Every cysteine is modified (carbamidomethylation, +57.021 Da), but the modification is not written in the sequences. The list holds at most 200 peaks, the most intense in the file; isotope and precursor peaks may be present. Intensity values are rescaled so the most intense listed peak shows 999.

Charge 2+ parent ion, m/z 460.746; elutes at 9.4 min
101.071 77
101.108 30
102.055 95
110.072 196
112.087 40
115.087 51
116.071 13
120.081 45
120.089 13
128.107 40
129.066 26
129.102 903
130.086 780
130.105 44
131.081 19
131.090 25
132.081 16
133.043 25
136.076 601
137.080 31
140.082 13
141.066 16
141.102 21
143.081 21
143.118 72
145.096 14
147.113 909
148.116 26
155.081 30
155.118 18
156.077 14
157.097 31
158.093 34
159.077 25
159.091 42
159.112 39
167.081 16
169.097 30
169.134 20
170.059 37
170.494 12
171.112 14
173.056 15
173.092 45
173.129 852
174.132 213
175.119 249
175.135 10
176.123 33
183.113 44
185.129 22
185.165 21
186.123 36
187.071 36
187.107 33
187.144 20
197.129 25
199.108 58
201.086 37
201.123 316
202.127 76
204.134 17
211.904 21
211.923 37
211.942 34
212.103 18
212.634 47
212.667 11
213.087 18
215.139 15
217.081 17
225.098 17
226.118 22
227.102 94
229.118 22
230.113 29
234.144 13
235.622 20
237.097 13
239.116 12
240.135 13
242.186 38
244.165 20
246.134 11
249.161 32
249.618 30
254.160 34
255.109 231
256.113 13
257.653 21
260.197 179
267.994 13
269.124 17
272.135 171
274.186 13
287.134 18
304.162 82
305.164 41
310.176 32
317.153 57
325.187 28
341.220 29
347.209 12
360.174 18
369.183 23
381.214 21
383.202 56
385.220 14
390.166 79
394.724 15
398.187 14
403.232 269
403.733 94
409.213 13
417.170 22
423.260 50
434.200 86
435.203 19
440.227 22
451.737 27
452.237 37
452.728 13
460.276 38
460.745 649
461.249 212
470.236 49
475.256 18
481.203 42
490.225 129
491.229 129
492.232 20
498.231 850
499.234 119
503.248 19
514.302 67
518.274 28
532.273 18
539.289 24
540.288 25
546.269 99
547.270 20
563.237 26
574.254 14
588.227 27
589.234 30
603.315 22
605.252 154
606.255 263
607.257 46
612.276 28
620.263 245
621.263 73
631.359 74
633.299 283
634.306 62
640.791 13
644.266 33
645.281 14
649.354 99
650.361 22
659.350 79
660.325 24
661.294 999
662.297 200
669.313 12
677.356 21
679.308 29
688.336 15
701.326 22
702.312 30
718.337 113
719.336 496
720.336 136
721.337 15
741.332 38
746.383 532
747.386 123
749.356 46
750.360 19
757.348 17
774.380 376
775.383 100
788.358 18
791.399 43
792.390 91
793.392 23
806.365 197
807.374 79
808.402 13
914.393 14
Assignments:
ion	m/z
y1	147.113
y2	260.197
y3	423.260
y5	649.354
y6(2+)	403.232
b2	272.135
b4	498.231
b4(2+)	249.618
b5	661.294
b6	774.380
y1-18	129.102
y1-17	130.086
y2-18	242.186
b2-17	255.109
b4-17	481.203
b5-17	644.266
b6-17	757.348
a4	470.236
a5	633.299
a6	746.383
prec-18(2+)	451.737
prec-17(2+)	452.237
prec(2+)	460.745
int PE-28	199.108
int PE	227.102
int RP	254.160
int RPE	383.202
int PEY	390.166
int PEYL	503.248
int RPEY	546.269
immonium K	101.108
immonium E	102.055
immonium R-17	112.087
immonium Y	136.076
y1-18+i	130.105
y1-17+i	131.090
immonium Y+i	137.080
y1+i	148.116
b2-17+i	256.113
y6(2+)+i	403.733
prec(2+)+i	461.249
b4+i	499.234
int RPEY+i	547.270
a5+i	634.306
y5+i	650.361
b5+i	662.297
a6+i	747.386
b6+i	775.383
Top candidate: DRPEYLK (prob. 0.99)
Modifications: none | Chemical formula: C41H65N11O13 | Calculated mass: 919.4763 Da | Explained intensity: 57% | Cleavages seen: 5 of 6 | From protein: Large ribosomal subunit protein uL16 (RPL10, P41805) | Protein positions: 177-183 | Protein's organism: Saccharomyces cerevisiae | Neutral mass: 919.477 Da | Residues whose order the peaks leave open: P3-E4

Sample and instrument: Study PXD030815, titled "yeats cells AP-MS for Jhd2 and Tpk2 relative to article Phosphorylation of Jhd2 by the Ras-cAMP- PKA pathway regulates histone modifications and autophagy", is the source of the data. Material from Saccharomyces cerevisiae was analysed. Experimental condition: material: affinity-purified protein complexes from cell lysate; medium: YPD rich medium; time: grown to OD600 1.0; extract: anti-FLAG or IgG bead affinity purification, on-bead trypsin digest. Digestion enzyme: trypsin. Fragmentation by HCD; spectra measured on Q Exactive HF.